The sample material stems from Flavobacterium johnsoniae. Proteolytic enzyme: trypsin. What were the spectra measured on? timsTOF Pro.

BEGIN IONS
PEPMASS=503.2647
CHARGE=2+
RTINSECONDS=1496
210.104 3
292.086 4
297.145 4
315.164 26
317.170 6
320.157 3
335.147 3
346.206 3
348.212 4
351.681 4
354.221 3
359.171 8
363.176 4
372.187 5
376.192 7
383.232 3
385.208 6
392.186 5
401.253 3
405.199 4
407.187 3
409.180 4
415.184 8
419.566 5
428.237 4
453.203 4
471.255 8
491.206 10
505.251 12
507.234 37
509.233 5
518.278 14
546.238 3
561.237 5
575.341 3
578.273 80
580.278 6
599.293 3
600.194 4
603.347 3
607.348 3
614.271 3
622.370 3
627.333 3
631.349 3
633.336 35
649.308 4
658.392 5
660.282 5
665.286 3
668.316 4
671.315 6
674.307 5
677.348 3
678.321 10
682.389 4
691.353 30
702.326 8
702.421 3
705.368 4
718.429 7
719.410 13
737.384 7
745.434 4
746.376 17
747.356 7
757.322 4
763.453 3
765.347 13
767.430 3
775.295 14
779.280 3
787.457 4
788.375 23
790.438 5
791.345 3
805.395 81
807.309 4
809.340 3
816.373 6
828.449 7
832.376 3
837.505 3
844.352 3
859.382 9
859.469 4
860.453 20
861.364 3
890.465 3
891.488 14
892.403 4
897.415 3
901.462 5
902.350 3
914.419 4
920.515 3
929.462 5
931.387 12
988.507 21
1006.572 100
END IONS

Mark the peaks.
376.192: y3
507.234: y4
578.273: y5
691.353: y6
805.395: y7
315.164: b3
359.171: y3-NH3
561.237: y5-NH3
788.375: y7-NH3
901.462: y8-NH3

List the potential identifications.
{"SINLAMSNR": 0.99}

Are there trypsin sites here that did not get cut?
No missed cleavages.

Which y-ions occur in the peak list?
y3, y4, y5, y6 and y7.